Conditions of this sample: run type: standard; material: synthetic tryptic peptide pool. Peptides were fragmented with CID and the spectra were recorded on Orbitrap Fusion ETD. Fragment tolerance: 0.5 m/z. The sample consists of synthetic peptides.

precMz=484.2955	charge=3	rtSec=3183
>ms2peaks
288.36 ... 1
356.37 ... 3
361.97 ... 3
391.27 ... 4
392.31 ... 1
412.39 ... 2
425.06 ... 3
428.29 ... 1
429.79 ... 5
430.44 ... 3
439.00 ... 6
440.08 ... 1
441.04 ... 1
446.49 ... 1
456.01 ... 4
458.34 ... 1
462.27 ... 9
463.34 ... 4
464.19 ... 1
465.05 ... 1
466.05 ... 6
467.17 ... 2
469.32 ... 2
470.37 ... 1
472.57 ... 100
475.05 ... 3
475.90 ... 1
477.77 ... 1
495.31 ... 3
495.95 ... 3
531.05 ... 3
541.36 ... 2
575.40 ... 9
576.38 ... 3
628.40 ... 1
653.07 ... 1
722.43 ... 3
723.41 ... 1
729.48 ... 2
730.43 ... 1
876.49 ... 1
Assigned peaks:
  391.27 y3
  462.27 y4
  575.40 y5
  722.43 y6
  361.97 y6^2
  412.39 y7^2
  456.01 y8^2
  729.48 b7
  439.00 b8^2
  495.31 b9^2
  531.05 b10^2
  356.37 b7-H2O^2
  429.79 b8-H2O^2
  392.31 y3 isotope
  463.34 y4 isotope
  576.38 y5 isotope
  723.41 y6 isotope
  730.43 b7 isotope
Best hit: KVSILSTFLAPFK
Chance of being right: 0.99
Runners-up: nothing close
Formula: C71H115N15O17
Precursor mass error: +3.5 ppm
Intensity explained: 32%
Cleavages seen: 6 of 12
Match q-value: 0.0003
Residues the ladder does not order: K1-L5, P11-K13